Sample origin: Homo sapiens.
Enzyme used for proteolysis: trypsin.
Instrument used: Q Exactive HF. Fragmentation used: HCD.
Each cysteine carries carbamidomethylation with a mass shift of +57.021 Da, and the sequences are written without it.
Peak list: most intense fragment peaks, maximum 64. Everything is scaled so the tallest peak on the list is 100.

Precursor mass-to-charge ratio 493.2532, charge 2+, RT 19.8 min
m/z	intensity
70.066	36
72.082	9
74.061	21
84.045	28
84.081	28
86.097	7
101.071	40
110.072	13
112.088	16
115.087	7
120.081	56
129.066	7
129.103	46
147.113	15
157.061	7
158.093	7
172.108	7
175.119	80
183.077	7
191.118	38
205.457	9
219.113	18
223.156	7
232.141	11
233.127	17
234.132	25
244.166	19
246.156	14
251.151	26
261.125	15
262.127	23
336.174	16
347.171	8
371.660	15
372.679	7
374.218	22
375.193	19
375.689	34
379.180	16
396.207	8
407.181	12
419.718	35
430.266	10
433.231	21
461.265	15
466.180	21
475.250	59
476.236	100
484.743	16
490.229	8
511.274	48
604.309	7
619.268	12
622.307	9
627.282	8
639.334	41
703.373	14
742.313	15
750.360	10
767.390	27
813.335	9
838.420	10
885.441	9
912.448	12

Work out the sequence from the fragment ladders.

Given a precursor m/z of 493.2532 and a charge of 2+, the neutral mass equals 984.492 Da.

Stepping through the y ions from the C-terminus, beginning from water plus a proton (19.018):
y1 175.119: +156.101 = R
y2 246.156: +71.037 = A
y3 374.218: +128.062 = Q
y4 511.274: +137.056 = H
y5 639.334: +128.060 = Q
y6 767.390: +128.056 = Q
y7 838.420: +71.030 = A
Spacing between the final y ion and MH+: 147.08 = F

The b-ion series, read from the N-terminus, with a start of 1.007 (one proton):
b2 219.113: +218.106 = tentatively A + F, order unknown
b3 347.171: +128.058 = Q

Assigned peptide FAQQHQAR, theoretical mass 984.489 Da.

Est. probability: 99%
Interpreted peaks: imm(Q-NH3) (84.045); imm(Q) (101.071); imm(H) (110.072); imm(R-NH3) (112.088); imm(F) (120.081); y1-NH3 (158.093); y1 (175.119); a2 (191.118); b2 (219.113); y2 (246.156); b3 (347.171); y3 (374.218); y6-NH3(2+) (375.689); y7(2+) (419.718); precursor-NH3(2+) (484.743); y4 (511.274); y5-NH3 (622.307); y5 (639.334); y6-NH3 (750.360); y6 (767.390); y7 (838.420)